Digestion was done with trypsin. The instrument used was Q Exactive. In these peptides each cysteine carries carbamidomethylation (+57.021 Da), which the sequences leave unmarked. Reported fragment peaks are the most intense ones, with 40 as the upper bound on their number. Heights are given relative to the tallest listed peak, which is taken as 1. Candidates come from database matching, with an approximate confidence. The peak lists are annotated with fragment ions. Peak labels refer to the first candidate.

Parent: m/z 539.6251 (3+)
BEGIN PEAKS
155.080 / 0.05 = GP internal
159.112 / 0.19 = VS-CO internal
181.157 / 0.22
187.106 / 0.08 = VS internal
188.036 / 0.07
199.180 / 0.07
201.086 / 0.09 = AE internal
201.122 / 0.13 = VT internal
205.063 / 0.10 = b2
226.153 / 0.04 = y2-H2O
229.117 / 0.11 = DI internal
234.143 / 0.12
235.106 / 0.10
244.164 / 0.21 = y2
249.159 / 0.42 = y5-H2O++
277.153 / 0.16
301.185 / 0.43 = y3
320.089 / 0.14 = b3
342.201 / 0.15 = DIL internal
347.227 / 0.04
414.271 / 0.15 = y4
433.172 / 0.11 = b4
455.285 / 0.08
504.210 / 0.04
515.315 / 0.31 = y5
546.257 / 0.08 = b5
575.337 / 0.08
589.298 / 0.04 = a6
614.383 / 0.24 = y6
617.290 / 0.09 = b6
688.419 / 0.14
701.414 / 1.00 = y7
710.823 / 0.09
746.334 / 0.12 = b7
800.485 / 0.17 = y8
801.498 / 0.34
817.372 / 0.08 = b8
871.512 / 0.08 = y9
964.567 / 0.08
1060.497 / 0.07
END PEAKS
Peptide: GM(ox)DILAEAVSVTLGPK - 0.99
Mods: oxidation on M2; Molecular formula: C70H121N17O24S; Mass error: +2.7 ppm; Bonds covered: 13 of 15; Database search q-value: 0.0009; Measured neutral mass: 1615.853 Da